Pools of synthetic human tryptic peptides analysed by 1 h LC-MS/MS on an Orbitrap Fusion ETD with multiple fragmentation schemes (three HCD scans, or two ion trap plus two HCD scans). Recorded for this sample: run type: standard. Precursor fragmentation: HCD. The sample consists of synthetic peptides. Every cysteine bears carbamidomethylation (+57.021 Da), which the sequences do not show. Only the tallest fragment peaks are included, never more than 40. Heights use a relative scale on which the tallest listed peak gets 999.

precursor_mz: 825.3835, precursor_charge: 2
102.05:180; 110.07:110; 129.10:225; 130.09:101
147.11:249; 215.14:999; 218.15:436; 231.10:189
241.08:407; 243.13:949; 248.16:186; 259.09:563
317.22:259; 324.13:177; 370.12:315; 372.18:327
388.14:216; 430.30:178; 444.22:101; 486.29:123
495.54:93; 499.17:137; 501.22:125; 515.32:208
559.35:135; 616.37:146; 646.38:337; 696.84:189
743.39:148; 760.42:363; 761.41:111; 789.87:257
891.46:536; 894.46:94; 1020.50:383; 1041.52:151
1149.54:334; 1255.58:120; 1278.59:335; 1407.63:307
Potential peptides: {"LEEEEEMNSELVAK": "99%"}
Formula: C68H112N16O29S | Theoretical neutral mass: 1648.7502 Da | Observed mass: 1648.752 Da | Residues whose order the peaks leave open: L1-E2
Matched peaks:
102.05:180 = imm(E); 110.07:110 = unknown; 129.10:225 = y_1-H2O; 130.09:101 = y_1-NH3
147.11:249 = y_1; 215.14:999 = a_2; 218.15:436 = y_2; 231.10:189 = internal EE-CO
241.08:407 = internal EE-H2O; 243.13:949 = b_2; 248.16:186 = unknown; 259.09:563 = internal EE
317.22:259 = y_3; 324.13:177 = unknown; 370.12:315 = internal EEE-H2O; 372.18:327 = b_3
388.14:216 = internal EEE; 430.30:178 = y_4; 444.22:101 = unknown; 486.29:123 = unknown
495.54:93 = unknown; 499.17:137 = unknown; 501.22:125 = b_4; 515.32:208 = unknown
559.35:135 = y_5; 616.37:146 = unknown; 646.38:337 = y_6; 696.84:189 = unknown
743.39:148 = y_7-NH3; 760.42:363 = y_7; 761.41:111 = unknown; 789.87:257 = unknown
891.46:536 = y_8; 894.46:94 = unknown; 1020.50:383 = y_9; 1041.52:151 = unknown
1149.54:334 = y_10; 1255.58:120 = unknown; 1278.59:335 = y_11; 1407.63:307 = y_12